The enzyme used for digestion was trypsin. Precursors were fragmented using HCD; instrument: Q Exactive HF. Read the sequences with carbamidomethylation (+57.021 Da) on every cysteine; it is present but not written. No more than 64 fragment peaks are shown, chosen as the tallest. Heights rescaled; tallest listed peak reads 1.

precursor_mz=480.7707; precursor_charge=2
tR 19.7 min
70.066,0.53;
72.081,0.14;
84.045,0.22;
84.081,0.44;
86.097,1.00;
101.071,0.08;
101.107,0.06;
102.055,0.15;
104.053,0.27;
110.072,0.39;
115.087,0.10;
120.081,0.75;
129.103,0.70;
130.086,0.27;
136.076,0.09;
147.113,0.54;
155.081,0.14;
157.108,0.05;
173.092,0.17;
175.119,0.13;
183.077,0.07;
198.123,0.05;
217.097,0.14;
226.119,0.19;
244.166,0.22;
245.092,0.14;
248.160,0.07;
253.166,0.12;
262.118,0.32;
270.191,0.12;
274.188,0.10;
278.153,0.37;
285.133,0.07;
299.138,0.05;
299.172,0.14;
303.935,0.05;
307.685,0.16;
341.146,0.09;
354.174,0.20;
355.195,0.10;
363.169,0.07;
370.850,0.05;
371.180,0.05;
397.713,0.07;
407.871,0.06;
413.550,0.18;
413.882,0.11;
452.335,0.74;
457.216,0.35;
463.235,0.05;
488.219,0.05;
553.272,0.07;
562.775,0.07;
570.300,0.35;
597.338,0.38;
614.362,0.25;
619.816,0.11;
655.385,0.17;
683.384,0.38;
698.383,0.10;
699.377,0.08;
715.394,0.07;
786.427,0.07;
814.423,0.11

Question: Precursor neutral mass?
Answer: 959.527 Da, calculated as (m/z − 1.00728) × 2.

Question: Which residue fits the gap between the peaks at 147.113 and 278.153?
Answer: A difference of 131.040 is observed; it matches methionine (M), residue mass 131.040.

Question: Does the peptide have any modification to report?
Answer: Negative.

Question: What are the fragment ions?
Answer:
147.113	y1+
278.153	y2+
457.216	b4+
570.300	b5+
683.384	b6+
814.423	b7+
129.103	y1-H2O+
130.086	y1-NH3+
553.272	b5-NH3+
655.385	a6+
786.427	a7+
84.045	immonium Q-NH3
84.081	immonium K-NH3
86.097	immonium L/I
101.071	immonium Q
101.107	immonium K
104.053	immonium M

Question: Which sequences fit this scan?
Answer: {"RGQDLIMK": "almost certain, 98%"}